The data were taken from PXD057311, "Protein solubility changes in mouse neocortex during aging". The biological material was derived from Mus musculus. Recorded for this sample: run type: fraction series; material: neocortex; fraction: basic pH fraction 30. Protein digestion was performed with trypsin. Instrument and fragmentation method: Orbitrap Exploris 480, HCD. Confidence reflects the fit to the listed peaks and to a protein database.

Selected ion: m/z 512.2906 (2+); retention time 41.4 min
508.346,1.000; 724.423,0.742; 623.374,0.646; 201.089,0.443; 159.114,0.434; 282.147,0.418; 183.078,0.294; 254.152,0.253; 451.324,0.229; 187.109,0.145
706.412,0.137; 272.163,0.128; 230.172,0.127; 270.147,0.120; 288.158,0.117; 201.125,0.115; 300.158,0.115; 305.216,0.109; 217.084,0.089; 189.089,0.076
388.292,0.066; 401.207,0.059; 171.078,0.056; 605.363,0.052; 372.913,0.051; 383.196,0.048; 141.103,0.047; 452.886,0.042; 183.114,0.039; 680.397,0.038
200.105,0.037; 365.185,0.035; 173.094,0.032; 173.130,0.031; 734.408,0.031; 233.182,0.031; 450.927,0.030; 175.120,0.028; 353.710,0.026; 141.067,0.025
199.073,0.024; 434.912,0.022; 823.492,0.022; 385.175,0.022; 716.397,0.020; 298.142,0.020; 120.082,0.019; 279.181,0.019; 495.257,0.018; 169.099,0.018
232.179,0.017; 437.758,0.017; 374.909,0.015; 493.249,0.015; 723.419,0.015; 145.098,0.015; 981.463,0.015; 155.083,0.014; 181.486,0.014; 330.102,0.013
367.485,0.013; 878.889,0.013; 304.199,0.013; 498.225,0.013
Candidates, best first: {"(ac)-ASVTDGK(tmtpro)": "firm, 99%"}
Modified residues: acetylation on the N-terminus and a TMTpro tag on K7
Molecular formula: C37[13C]7H75N9[15N]2O16
Calculated monoisotopic mass: 1022.5569 Da
Precursor mass error: +9.5 ppm
Protein match: Ras-related protein Rab-3B (Rab3b, Q9CZT8)
Protein positions: 2-8
Observed mass: 1022.567 Da
Residues the ladder does not order: A1-S2
Labelled peaks:
- 451.324: y1 +K(tmtpro)
- 508.346: y2 +G
- 623.374: y3 +D
- 724.423: y4 +T
- 823.492: y5 +V
- 201.089: b2 +(ac)-AS
- 300.158: b3 +V
- 401.207: b4 +T
- 605.363: y3-H2O
- 706.412: y4-H2O
- 353.710: y4-H2O 2+
- 183.078: b2-H2O
- 282.147: b3-H2O
- 383.196: b4-H2O
- 498.225: b5-H2O
- 173.094: a2
- 272.163: a3
- 159.114: int(SV-CO)
- 169.099: int(SV-H2O)
- 173.130: int(VT-CO)
- 183.114: int(VT-H2O)
- 187.109: int(SV)
- 189.089: int(TD-CO)
- 199.073: int(TD-H2O)
- 201.125: int(VT)
- 217.084: int(TD)
- 270.147: int(SVT-H2O)
- 288.158: int(SVT)
- 305.216: intact tag